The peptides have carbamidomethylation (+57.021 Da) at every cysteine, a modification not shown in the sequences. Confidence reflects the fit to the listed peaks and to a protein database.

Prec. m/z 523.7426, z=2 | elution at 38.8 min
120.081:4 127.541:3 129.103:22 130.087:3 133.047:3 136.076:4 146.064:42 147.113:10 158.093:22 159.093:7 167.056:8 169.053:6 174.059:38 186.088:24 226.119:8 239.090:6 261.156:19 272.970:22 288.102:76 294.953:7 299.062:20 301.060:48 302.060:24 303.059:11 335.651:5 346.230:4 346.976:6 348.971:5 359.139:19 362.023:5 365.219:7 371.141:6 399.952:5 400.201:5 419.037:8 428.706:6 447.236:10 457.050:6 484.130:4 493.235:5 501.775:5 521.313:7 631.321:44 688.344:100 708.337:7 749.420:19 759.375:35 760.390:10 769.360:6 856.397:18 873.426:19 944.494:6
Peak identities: 147.113 is y1, 261.156 is y2, 447.236 is y3, 631.321 is y5, 688.344 is y6, 759.375 is y7, 873.426 is y8, 174.059 is b1, 288.102 is b2, 359.139 is b3, 129.103 is y1-H2O, 130.087 is y1-NH3, 856.397 is y8-NH3, 428.706 is y8-NH3^2, 146.064 is a1, 158.093 is NA-CO internal, 186.088 is NA internal, 226.119 is AGP internal, 159.093 is imm(W)
Ranking:
#1 (ac)-MNAGPSWNK | 99%
Chemical formula: C45H67N13O14S | Theoretical neutral mass: 1045.4651 Da | Source protein: Protein FAM217B (FAM217B, Q9NTX9) | Neutral mass: 1045.471 Da

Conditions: In terms of species, the sample is from Homo sapiens. The protease used was trypsin. The fragmentation method was HCD.